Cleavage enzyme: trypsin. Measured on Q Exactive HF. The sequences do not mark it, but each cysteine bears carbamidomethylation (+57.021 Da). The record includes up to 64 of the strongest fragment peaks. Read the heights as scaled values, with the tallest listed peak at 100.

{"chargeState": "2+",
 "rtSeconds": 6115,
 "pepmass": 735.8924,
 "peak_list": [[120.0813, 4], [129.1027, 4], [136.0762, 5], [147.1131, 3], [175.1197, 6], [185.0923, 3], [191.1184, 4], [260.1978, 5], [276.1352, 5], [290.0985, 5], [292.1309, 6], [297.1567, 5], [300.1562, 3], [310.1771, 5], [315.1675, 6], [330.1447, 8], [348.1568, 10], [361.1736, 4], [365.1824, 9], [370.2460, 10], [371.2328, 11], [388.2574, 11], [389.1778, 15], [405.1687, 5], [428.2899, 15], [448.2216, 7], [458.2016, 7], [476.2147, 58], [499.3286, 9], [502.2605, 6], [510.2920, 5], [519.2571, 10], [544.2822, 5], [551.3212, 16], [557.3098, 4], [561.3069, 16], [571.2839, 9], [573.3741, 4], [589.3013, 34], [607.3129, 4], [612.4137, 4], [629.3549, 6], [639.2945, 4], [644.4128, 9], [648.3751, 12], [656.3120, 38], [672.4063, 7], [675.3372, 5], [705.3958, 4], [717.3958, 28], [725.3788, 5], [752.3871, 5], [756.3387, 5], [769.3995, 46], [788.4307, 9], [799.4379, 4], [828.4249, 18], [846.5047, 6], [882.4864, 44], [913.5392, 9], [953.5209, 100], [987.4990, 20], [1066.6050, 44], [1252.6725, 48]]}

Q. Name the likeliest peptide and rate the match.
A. AFGEIALIHNTER [0.99]

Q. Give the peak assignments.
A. 120.0813 (imm(F)) | 175.1197 (y(1)+) | 191.1184 (a(2)+) | 276.1352 (b(3)+) | 300.1562 (int(GEI)) | 519.2571 (y(4)+) | 561.3069 (a(6)+) | 589.3013 (b(6)+) | 656.3120 (y(5)+) | 769.3995 (y(6)+) | 882.4864 (y(7)+) | 953.5209 (y(8)+) | 1066.6050 (y(9)+) | 1252.6725 (y(11)+)

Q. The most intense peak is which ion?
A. The signal at m/z 953.5209 corresponds to y(8)+, namely the last 8 residues (ALIHNTER), charge 1+.

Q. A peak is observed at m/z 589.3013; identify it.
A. Peak at m/z 589.3013, assigned b(6)+: the first 6 residues (AFGEIA), charge 1+.

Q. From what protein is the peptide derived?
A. cGMP-dependent protein kinase (PKG, Q8MMZ7, Toxoplasma gondii), residues 251 to 263 (other genes whose proteins hold it: 1).

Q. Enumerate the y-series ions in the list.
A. y1, y4, y5, y6, y7, y8, y9 and y11.